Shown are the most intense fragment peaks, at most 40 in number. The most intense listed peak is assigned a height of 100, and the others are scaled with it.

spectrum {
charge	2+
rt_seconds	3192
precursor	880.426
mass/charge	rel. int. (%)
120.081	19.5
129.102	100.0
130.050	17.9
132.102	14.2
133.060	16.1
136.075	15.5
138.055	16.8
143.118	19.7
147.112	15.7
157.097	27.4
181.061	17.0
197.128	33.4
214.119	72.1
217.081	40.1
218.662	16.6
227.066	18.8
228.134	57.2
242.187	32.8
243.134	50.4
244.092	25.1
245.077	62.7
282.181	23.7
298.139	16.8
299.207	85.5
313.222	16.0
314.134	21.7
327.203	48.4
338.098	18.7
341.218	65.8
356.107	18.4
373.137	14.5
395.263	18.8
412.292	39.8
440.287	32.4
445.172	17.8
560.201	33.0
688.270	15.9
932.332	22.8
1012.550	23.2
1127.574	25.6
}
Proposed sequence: VGGLLKPSEMDQEDEL, probability 90%
PTMs: none; Formula: C74H122N18O29S; Backbone bonds with an ion: 7 of 15; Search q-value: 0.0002; Stretches of unproven order: V1-G2, K6-M10, Q12-E15
Annotated peaks:
129.102	a2
299.207	a4
214.119	b3
341.218	GGLL internal
228.134	GGL internal
243.134	y2-H2O
327.203	b4
412.292	a5
560.201	PSEMD internal
440.287	b5
157.097	b2
1127.574	b11
1012.550	b10
314.134	PSE internal
445.172	PSEM internal
373.137	DQE internal
132.102	y1

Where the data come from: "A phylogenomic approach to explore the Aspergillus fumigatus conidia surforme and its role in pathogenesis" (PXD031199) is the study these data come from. The sample: material: conidial surface peptides (trypsin shaving); medium: potato dextrose agar. The digesting enzyme was trypsin. These spectra were measured on Q Exactive HF.